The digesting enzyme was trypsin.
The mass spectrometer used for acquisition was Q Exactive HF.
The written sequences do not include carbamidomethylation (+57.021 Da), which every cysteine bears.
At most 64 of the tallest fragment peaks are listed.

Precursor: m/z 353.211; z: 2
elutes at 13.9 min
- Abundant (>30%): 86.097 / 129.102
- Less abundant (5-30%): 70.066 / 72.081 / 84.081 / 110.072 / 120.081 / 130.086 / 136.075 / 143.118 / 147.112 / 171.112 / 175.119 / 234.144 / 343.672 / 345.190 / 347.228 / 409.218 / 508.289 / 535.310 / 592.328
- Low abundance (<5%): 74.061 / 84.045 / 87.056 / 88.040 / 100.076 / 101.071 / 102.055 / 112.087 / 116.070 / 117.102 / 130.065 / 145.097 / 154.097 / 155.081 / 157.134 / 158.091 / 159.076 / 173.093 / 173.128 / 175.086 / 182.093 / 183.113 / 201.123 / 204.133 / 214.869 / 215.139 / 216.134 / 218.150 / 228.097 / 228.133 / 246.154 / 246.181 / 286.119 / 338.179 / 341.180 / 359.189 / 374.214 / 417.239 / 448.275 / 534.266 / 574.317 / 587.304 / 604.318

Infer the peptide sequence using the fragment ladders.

The precursor at m/z 353.211, charge 2+, has a neutral mass of 704.407 Da.

Reading from the C-terminal end, the y series starts at water plus a proton (19.018):
y1 147.112: +128.094 = K
y2 234.144: +87.032 = S
y3 347.228: +113.084 = L/I
y4 448.275: +101.047 = T
y5 535.310: +87.035 = S
y6 592.328: +57.018 = G
What is left from the last y ion to MH+: 113.09 = L/I

The b series is read from the N-terminus and starts from a proton (1.007):
b2 171.112: +170.105 = a gap consistent with A + V, or G + L/I
b4 359.189: +188.077 = a gap consistent with G + M, or S + T
Gap from the last b ion to MH+ - H2O: 328.22 = a gap, not read here

The peptide in the match is LGSTISK, at 704.407 Da by calculation. Telling L from I takes more than these masses.

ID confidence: 99%
Peak assignments:
| m/z | ion |
|---|---|
| 147.11 | y_1 |
| 234.14 | y_2 |
| 347.23 | y_3 |
| 448.28 | y_4 |
| 535.31 | y_5 |
| 592.33 | y_6 |
| 171.11 | b_2 |
| 359.19 | b_4 |
| 129.10 | y_1-H2O |
| 130.09 | y_1-NH3 |
| 216.13 | y_2-H2O |
| 574.32 | y_6-H2O |
| 341.18 | b_4-H2O |
| 143.12 | a_2 |
| 173.13 | int IS-CO |
| 183.11 | int IS-H2O |
| 201.12 | int IS |
| 215.14 | int TI |
| 74.06 | immonium T |
| 84.08 | immonium K-NH3 |
| 86.10 | immonium L/I |